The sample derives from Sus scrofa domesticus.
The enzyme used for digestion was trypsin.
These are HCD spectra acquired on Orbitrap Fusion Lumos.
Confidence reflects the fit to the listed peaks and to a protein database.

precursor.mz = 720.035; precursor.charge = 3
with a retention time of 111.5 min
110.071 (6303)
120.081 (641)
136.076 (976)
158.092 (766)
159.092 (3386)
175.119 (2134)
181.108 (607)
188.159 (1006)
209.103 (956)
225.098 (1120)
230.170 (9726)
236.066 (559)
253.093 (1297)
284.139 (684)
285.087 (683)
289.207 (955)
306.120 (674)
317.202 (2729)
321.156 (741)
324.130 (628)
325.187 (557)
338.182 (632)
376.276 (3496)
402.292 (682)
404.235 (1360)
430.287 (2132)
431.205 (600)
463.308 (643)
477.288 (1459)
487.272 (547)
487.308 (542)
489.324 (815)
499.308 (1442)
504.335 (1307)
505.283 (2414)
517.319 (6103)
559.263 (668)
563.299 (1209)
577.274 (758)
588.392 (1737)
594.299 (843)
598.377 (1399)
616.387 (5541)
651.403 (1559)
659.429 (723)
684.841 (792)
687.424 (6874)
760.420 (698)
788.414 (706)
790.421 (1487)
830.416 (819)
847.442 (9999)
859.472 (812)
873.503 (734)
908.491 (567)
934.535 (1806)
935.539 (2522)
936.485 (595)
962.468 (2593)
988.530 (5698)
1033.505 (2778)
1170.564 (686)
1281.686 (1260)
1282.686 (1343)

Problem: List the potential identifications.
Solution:
#1 (+229.16)-SLSVAWDHADGPVQQYR, high

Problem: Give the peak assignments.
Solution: 110.071 is H immonium, 136.076 is Y immonium, 158.092 is y1-NH3, 159.092 is W immonium, 175.119 is y1, 181.108 is int. HA-CO, 209.103 is int. HA, 225.098 is int. DH-CO, 230.170 is tag ion, 253.093 is int. DH, 289.207 is a1, 317.202 is b1, 321.156 is y2-NH3, 324.130 is int. DHA, 325.187 is int. PVQ, 338.182 is y2, 402.292 is a2, 430.287 is b2, 489.324 is a3, 499.308 is b3-H2O, 517.319 is b3, 563.299 is b8²⁺, 577.274 is y4-NH3, 588.392 is a4, 594.299 is y4, 598.377 is b4-H2O, 616.387 is b4, 659.429 is a5, 684.841 is b11²⁺, 687.424 is b5, 790.421 is y6, 830.416 is y7-NH3, 847.442 is y7, 873.503 is b6, 962.468 is y8, 988.530 is b7, 1033.505 is y9, 1170.564 is y10

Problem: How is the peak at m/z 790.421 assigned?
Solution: It is y6 at m/z 790.421: the last 6 residues (PVQQYR), charge 1+.

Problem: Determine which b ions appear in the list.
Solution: b1, b2, b3, b4, b5, b6, b7, b8 and b11.

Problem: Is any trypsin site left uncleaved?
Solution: None were missed.

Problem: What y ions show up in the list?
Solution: y1, y2, y4, y6, y7, y8, y9 and y10.